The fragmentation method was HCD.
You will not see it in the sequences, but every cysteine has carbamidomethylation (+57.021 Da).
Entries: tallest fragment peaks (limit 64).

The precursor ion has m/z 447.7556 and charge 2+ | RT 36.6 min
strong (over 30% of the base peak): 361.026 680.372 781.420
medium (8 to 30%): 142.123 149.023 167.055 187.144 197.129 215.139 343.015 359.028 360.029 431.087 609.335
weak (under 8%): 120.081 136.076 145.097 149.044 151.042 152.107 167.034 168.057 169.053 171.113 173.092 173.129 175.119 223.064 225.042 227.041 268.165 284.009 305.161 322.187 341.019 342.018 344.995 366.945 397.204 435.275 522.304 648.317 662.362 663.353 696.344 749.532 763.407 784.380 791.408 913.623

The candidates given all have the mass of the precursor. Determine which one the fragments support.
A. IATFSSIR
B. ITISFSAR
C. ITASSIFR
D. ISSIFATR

Choice C, ITASSIFR.

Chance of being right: 0.99
Peak annotations: [(120.081, "imm. F"), (145.097, "int. TA-CO"), (173.092, "int. TA"), (175.119, "y1"), (187.144, "a2"), (197.129, "b2-H2O"), (215.139, "b2"), (268.165, "b3-H2O"), (305.161, "y2-NH3"), (322.187, "y2"), (435.275, "y3"), (522.304, "y4"), (609.335, "y5"), (662.362, "y6-H2O"), (663.353, "y6-NH3"), (680.372, "y6"), (763.407, "y7-H2O"), (781.420, "y7")]